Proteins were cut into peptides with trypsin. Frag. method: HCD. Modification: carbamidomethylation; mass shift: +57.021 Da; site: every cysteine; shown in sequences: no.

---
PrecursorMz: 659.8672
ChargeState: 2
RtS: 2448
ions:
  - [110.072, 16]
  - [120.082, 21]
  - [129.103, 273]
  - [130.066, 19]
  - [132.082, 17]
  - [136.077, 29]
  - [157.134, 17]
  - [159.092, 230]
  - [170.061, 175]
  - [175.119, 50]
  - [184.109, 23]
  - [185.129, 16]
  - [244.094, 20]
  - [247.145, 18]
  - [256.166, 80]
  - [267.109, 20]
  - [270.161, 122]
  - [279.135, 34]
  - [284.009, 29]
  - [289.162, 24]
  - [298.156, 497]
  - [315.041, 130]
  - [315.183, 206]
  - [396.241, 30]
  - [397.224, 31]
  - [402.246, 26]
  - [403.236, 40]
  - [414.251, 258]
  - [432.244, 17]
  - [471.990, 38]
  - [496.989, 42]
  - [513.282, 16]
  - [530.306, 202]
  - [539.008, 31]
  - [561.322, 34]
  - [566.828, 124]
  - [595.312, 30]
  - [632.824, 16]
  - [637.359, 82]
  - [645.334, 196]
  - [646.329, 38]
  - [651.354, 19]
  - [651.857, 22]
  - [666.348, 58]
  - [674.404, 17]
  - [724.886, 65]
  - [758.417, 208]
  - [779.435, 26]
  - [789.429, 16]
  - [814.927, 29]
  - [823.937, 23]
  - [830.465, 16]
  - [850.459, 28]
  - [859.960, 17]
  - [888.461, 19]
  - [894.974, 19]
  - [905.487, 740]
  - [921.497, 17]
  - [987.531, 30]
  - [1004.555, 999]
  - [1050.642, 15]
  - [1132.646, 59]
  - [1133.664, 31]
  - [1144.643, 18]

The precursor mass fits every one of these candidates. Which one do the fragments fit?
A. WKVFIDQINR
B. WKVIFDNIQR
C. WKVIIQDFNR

Candidate A. The number of matched b and y ions is 15 for A, 11 for B and 8 for C.

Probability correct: 99%
Peak labels:
mz,ion
175.119,y1
289.162,y2
402.246,y3
530.306,y4
645.334,y5
758.417,y6
905.487,y7
1004.555,y8
1132.646,y9
566.828,y9^2
315.183,b2
414.251,b3
561.322,b4
674.404,b5
789.429,b6
513.282,y4-NH3
888.461,y7-NH3
987.531,y8-NH3
298.156,b2-NH3
396.241,b3-H2O
397.224,b3-NH3
651.354,parent-NH3^2
244.094,int(DQ)
247.145,int(VF)
120.082,imm F
159.092,imm W
651.857,parent-NH3^2+i